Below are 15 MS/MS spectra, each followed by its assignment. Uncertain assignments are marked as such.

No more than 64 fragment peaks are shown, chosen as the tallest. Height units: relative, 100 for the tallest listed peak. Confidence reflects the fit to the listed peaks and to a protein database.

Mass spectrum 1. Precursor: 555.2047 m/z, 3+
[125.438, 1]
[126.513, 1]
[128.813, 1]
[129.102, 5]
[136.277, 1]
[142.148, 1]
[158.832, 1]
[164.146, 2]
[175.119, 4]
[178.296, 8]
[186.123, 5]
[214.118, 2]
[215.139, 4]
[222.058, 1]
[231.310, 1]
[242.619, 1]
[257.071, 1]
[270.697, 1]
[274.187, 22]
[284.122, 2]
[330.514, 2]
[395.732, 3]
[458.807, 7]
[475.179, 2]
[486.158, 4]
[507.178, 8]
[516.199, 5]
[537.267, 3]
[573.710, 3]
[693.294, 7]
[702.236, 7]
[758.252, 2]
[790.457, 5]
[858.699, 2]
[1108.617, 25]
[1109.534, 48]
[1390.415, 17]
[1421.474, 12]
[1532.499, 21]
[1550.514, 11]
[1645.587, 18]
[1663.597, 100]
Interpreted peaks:
- 175.12: y1
- 274.19: y2
- 693.29: y6
- 516.20: y9++
- 573.71: y10++
- 1421.47: y12
- 1550.51: y13
- 486.16: b8++
- 1390.42: b12
- 702.24: y12-H2O++
- 1532.50: y13-H2O
- 215.14: a2
- 1663.60: precursor
Candidate sequences:
1. IEC(+57.02)DDKGDGSC(+57.02)DVR + a calcium ion in place of two protons (+37.947 Da) (site open): 90%
Observed mass: 1662.592 Da

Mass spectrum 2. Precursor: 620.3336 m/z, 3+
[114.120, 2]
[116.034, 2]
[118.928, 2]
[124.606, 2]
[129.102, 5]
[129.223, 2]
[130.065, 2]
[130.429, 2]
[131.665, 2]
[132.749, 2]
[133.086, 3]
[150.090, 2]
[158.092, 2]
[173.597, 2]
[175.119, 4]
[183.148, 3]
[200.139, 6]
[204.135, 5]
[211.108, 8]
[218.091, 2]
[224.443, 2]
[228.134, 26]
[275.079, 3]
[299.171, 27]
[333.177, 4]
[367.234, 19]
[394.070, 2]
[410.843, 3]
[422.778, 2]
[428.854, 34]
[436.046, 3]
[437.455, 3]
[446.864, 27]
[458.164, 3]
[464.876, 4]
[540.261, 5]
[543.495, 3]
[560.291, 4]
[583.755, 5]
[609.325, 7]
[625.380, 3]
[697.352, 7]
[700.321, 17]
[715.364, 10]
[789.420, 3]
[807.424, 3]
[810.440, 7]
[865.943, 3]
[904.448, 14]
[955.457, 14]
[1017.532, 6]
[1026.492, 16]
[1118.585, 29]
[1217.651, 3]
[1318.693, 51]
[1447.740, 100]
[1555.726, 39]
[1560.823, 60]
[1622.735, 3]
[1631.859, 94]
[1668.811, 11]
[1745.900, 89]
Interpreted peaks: none
Candidate sequences: none found
Observed mass: 1857.979 Da

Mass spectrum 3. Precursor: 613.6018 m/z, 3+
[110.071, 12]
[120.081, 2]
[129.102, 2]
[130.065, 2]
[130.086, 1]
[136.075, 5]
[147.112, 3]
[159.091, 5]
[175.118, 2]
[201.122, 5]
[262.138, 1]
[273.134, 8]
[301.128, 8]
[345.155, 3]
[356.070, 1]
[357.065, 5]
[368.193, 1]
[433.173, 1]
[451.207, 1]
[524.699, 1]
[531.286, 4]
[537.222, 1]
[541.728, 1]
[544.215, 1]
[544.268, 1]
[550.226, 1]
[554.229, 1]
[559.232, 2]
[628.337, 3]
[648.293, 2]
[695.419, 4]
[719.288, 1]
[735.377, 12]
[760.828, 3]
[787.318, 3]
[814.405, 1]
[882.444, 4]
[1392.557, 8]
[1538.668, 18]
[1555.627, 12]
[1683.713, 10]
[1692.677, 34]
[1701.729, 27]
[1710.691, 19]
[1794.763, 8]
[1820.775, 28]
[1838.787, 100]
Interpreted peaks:
- 147.11: y1
- 262.14: y2
- 648.29: y11++
- 1538.67: y14
- 1701.73: y15
- 301.13: b2
- 544.22: b5
- 1692.68: b15
- 129.10: y1-H2O
- 130.09: y1-NH3
- 760.83: y14-H2O++
- 1683.71: y15-H2O
- 273.13: a2
- 1838.79: precursor
- 110.07: imm(H)
- 120.08: imm(F)
- 136.08: imm(Y)
Candidate sequences:
1. HYAGDVTYSVEGFIDK with a calcium ion in place of two protons (+37.947 Da); the site is not settled: 40%
2. anything else: 60%
Observed mass: 1837.784 Da

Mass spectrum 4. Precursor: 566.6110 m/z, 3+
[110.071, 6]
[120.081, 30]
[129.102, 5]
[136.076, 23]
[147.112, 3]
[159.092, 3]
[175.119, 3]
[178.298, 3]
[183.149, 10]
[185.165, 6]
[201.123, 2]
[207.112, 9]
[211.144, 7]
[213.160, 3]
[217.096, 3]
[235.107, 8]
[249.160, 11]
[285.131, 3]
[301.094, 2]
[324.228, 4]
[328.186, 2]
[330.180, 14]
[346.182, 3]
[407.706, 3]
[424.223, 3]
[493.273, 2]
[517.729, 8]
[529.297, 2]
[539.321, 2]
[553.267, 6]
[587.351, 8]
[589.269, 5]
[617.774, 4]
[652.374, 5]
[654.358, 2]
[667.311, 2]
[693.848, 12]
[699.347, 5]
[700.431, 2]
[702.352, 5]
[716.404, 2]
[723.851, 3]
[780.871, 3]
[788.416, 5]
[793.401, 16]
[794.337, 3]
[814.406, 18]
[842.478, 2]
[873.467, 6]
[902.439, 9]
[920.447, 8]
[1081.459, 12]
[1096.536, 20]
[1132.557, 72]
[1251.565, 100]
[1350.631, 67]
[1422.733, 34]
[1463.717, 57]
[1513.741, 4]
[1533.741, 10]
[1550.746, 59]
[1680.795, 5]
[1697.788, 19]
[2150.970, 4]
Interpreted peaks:
- 175.12: y1
- 346.18: y3
- 589.27: y5
- 702.35: y6
- 1081.46: y10
- 1251.57: y12
- 1350.63: y13
- 1463.72: y14
- 1550.75: y15
- 235.11: b2
- 617.77: y12-NH3++
- 667.31: y13-NH3++
- 723.85: y14-NH3++
- 217.10: b2-H2O
- 330.18: b3-H2O
- 207.11: a2
- 185.17: internal-LV-CO
- 201.12: internal-SL
- 213.16: internal-LV
- 120.08: imm(F)
Candidate sequences:
1. FSLVGIGGQDLNEGNR and a sodium ion in place of a proton (+21.982 Da), position not fixed by the fragments: 90%
Observed mass: 1696.811 Da

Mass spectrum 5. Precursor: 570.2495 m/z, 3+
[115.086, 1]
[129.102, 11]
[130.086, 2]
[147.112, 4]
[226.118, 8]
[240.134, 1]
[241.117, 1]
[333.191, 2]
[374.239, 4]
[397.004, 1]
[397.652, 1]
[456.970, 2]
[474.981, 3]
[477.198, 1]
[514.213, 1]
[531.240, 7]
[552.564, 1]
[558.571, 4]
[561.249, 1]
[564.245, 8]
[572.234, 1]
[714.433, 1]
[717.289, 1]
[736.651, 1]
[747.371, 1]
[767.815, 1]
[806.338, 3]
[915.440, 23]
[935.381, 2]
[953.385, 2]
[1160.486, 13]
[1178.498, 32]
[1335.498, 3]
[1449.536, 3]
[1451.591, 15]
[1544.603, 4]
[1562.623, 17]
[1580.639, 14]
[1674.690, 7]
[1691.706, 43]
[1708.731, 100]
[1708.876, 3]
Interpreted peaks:
- 147.11: y1
- 374.24: y4
- 953.39: y9
- 477.20: y9++
- 1178.50: y11
- 1451.59: y14
- 1580.64: y15
- 531.24: b5
- 1335.50: b12
- 1449.54: b14
- 1562.62: b15
- 129.10: y1-H2O
- 130.09: y1-NH3
- 935.38: y9-H2O
- 1160.49: y11-H2O
- 717.29: y14-H2O++
- 240.13: b2-H2O
- 241.12: b2-NH3
- 514.21: b5-NH3
- 1544.60: b15-H2O
- 564.25: precursor-H2O+++
- 1708.73: precursor
Candidate sequences:
1. KEASDPQPEEADGGLK with a calcium ion in place of two protons (+37.947 Da) (unlocalised): 40%
2. anything else: 60%
Observed mass: 1707.727 Da

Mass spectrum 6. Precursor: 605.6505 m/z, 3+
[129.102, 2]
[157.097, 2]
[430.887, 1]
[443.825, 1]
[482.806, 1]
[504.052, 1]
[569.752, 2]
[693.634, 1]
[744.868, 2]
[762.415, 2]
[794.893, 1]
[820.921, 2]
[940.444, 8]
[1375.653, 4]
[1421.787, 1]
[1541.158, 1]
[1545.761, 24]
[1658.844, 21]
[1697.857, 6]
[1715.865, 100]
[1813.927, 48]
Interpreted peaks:
- 762.42: y6
- 1375.65: y11
- 744.87: y12++
- 1545.76: y13
- 1658.84: y14
- 1715.87: y15
- 157.10: b2
- 940.44: b9
- 820.92: y14-H2O++
- 1697.86: y15-H2O
- 129.10: a2
Candidate sequences:
1. VGLGLGYLELPQINYK with a calcium ion in place of two protons (+37.947 Da) (unlocalised): 40%
2. anything else: 60%
Observed mass: 1813.930 Da

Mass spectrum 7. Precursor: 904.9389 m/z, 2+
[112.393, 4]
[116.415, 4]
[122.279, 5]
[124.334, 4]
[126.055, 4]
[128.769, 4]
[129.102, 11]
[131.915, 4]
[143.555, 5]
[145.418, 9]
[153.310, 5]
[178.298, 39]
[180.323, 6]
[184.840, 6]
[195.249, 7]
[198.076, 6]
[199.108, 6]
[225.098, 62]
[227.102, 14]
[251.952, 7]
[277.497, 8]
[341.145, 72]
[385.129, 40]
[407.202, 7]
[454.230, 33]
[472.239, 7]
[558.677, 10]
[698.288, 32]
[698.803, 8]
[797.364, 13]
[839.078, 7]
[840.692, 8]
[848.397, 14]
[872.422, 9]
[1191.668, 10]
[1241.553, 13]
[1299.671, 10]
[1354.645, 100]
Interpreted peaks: none
Candidate sequences: no confident match
Observed mass: 1807.863 Da

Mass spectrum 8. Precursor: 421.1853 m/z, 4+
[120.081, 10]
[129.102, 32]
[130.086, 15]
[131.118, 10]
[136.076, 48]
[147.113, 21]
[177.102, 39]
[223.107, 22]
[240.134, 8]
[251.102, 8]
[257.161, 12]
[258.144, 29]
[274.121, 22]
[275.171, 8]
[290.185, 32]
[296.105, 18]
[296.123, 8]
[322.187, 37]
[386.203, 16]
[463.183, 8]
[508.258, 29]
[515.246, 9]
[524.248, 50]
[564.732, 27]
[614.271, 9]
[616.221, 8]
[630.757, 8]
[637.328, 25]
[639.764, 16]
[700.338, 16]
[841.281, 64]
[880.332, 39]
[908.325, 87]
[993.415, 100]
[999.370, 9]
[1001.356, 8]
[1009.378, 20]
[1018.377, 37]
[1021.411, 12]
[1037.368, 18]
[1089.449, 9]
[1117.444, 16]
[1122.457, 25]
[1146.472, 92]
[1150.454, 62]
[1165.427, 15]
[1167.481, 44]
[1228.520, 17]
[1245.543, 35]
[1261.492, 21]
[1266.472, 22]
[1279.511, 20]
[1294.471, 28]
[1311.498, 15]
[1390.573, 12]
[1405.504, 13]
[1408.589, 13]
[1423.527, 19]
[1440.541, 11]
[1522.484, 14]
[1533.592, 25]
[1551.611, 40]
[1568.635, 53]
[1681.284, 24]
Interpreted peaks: none
Candidate sequences: none found
Observed mass: 1680.712 Da

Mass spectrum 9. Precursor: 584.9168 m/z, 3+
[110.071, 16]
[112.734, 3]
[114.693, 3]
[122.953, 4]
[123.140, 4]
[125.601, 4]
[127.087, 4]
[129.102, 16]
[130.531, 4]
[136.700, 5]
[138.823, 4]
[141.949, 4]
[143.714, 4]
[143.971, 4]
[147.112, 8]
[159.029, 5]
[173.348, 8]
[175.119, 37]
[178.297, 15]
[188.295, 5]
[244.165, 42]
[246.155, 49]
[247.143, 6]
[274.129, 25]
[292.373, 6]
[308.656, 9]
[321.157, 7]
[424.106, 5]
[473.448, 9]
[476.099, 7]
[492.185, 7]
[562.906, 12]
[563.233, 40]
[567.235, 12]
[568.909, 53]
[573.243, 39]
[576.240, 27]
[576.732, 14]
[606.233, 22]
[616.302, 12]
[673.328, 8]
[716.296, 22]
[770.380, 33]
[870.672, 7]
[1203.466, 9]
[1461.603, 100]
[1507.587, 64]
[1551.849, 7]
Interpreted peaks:
- 175.12: y1
- 246.16: y2
- 616.30: y6
- 308.66: y6++
- 673.33: y7
- 770.38: y8
- 606.23: y12++
- 1461.60: y14
- 492.19: b9++
- 1507.59: b15
- 274.13: b3-H2O
- 127.09: a2
- 110.07: imm(H)
Candidate sequences:
1. GPHHLDNSSPGPGSEAR and a calcium ion in place of two protons (+37.947 Da), position not fixed by the fragments: 40%
2. anything else: 60%
Observed mass: 1751.729 Da

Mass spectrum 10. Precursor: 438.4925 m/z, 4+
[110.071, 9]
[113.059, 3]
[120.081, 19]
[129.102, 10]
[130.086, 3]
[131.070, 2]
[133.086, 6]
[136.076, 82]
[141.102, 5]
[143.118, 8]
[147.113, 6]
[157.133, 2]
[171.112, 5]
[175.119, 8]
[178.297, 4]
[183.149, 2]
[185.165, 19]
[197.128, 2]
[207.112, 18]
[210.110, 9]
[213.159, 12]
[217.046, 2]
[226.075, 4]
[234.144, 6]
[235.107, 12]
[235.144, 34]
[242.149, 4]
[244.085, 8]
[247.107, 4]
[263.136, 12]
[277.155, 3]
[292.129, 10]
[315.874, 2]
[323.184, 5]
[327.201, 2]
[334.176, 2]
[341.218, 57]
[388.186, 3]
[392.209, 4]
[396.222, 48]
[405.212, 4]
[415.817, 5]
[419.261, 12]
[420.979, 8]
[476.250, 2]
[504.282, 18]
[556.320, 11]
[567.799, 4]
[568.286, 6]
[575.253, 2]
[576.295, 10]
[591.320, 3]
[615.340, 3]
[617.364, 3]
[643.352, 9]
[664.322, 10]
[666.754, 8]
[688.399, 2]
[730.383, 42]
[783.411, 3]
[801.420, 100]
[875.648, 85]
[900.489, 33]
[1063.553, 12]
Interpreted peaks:
- 147.11: y1
- 234.14: y2
- 419.26: y3
- 556.32: y4
- 643.35: y5
- 730.38: y6
- 801.42: y7
- 900.49: y8
- 1063.55: y9
- 567.80: y10++
- 213.16: b2
- 341.22: b3
- 504.28: b4
- 617.36: b5
- 688.40: b6
- 129.10: y1-H2O
- 130.09: y1-NH3
- 783.41: y7-H2O
- 392.21: y7-H2O++
- 615.34: y11-H2O++
- 185.17: a2
- 143.12: internal-VA-CO
- 171.11: internal-VA
- 207.11: internal-AY-CO
- 235.11: internal-AY
- 242.15: internal-IQ
- 277.16: internal-YL
- 292.13: internal-QY
- 323.18: internal-HK(+57.02)
- 334.18: internal-AYV
- 405.21: internal-IQY
- 476.25: internal-QYLA
- 110.07: imm(H)
- 136.08: imm(Y)
Candidate sequences:
1. VIQYLAYVASSHK(+57.02)SK: 65%
2. VIQYLAYVASSH(+57.02)KSK: 10%
3. anything else: 25%
The peaks do not settle the modification site.
Observed mass: 1749.941 Da

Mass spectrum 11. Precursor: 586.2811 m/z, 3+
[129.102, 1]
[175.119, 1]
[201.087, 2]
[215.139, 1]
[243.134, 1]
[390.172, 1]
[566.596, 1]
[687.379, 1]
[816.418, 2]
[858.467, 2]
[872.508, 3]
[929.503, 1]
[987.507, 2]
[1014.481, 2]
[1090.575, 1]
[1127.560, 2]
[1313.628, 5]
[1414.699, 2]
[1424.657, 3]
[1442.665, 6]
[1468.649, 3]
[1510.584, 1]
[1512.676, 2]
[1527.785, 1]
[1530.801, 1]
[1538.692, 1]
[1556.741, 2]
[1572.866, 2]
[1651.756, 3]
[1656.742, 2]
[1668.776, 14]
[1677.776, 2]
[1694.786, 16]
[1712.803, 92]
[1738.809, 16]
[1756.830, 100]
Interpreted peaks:
- 175.12: y1
- 1014.48: y10
- 1127.56: y11
- 1313.63: y13
- 1442.67: y14
- 201.09: b2
- 1424.66: y14-H2O
Candidate sequences:
1. AEIEGEIGDSHMGLAAR via the M+1 peak: 80%
2. anything else: 20%
Observed mass: 1755.821 Da (M+1 peak)

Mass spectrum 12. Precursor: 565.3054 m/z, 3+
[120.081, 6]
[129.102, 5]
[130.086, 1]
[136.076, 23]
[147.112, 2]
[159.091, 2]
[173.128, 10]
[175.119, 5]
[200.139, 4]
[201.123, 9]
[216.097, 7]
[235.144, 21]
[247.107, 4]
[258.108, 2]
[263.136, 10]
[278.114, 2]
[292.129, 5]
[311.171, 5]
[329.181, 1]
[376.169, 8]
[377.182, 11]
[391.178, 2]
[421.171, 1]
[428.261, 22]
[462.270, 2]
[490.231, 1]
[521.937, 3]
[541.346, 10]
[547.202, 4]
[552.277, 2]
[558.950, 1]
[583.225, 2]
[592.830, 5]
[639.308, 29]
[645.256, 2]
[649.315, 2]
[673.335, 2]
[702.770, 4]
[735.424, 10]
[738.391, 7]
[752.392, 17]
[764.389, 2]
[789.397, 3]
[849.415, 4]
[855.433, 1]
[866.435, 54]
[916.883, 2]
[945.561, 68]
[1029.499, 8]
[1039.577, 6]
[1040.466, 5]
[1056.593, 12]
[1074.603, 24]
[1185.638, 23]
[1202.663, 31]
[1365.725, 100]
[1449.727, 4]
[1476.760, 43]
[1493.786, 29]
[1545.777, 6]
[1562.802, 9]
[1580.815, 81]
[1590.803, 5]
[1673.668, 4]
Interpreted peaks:
- 175.12: y1
- 428.26: y4
- 541.35: y5
- 735.42: y6
- 945.56: y8
- 1074.60: y9
- 1202.66: y10
- 1365.73: y11
- 1493.79: y12
- 1580.82: y13
- 201.12: b2
- 329.18: b3
- 1056.59: y9-H2O
- 1185.64: y10-NH3
- 592.83: y10-H2O++
- 1476.76: y12-NH3
- 738.39: y12-H2O++
- 1562.80: y13-H2O
- 311.17: b3-H2O
- 173.13: a2
- 216.10: internal-SQ
- 258.11: internal-QE
- 292.13: internal-QY
- 421.17: internal-YQE
- 136.08: imm(Y)
Candidate sequences:
1. LSQYQEPLH(+57.02)LPGVR: 90%
Molecular formula: C76H120N22O22; Calculated mass: 1692.8948 Da; Cleavages seen: 10 of 13; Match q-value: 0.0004; Observed mass: 1692.894 Da

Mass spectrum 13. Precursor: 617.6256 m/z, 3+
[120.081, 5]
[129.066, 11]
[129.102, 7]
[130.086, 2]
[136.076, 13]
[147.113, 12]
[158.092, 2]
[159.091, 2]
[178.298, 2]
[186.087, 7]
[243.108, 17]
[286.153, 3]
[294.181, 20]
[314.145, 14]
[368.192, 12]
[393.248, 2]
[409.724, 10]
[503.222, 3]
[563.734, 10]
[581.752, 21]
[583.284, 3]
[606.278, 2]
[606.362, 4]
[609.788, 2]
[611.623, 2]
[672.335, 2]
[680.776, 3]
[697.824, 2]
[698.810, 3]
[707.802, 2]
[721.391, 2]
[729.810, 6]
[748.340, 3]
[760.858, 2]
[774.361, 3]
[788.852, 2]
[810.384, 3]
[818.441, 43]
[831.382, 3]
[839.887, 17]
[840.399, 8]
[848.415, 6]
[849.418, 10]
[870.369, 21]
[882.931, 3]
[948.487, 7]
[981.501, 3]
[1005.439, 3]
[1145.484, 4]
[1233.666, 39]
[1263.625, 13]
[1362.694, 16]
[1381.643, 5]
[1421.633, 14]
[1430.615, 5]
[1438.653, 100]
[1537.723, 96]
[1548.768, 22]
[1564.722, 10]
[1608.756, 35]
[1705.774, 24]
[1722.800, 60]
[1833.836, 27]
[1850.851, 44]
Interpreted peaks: none
Candidate sequences: unknown
Observed mass: 1849.855 Da

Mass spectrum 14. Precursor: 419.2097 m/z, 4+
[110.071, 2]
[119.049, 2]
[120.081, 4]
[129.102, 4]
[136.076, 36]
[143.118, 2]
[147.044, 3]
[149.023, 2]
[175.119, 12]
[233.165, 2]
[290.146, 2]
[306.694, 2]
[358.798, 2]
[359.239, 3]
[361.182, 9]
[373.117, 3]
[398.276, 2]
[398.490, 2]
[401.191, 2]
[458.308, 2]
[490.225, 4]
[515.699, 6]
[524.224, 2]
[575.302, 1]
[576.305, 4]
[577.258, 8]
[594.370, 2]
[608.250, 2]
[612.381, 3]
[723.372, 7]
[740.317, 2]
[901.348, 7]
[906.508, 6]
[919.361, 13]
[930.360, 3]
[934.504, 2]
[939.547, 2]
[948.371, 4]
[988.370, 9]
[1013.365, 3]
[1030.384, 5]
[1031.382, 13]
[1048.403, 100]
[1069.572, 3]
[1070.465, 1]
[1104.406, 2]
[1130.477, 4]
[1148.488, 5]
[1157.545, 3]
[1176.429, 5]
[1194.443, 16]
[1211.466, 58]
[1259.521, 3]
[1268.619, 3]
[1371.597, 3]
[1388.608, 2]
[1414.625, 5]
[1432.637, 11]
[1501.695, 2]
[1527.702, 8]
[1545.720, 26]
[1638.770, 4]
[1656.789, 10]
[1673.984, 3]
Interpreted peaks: none
Candidate sequences: none found
Observed mass: 1672.810 Da

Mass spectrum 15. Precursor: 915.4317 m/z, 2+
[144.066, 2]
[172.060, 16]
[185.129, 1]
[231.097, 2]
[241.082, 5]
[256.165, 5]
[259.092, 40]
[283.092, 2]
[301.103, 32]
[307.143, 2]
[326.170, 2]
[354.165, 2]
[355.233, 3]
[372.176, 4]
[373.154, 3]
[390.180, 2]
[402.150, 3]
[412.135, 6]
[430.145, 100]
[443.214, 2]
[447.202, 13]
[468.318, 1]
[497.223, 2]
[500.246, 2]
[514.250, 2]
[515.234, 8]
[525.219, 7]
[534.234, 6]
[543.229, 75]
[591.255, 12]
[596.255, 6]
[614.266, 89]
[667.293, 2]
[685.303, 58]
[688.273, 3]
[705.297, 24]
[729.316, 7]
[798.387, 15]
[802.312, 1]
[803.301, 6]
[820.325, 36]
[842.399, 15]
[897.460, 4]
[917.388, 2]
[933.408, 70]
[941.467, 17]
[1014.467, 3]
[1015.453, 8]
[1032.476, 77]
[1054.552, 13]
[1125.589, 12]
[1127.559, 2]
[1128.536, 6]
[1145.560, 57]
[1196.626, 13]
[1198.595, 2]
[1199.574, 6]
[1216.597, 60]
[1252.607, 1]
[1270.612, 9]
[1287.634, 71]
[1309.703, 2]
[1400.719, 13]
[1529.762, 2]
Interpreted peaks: none
Candidate sequences: no reliable match
Observed mass: 1828.849 Da

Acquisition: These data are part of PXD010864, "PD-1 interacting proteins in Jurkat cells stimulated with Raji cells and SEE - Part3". The biological source of the sample is Homo sapiens. Affinity purification-mass spectrometry of Twin-Strep-tagged PD-1 expressed in Jurkat T cells to define the PD-1 interactome after contact with Raji B cells, with or without PD-L1 and the superantigen SEE. Cells were lysed before or 2 and 5 min after contact, with untagged PD-1 Jurkat cells as specificity controls, in three biological replicates. The runs here are peak lists from data-dependent runs used for spectral library building. The protease here was trypsin. The experiment used Orbitrap Fusion Lumos as its mass spectrometer. Multiply charged fragments may be listed at their singly charged m/z, since the data were charge-deconvoluted.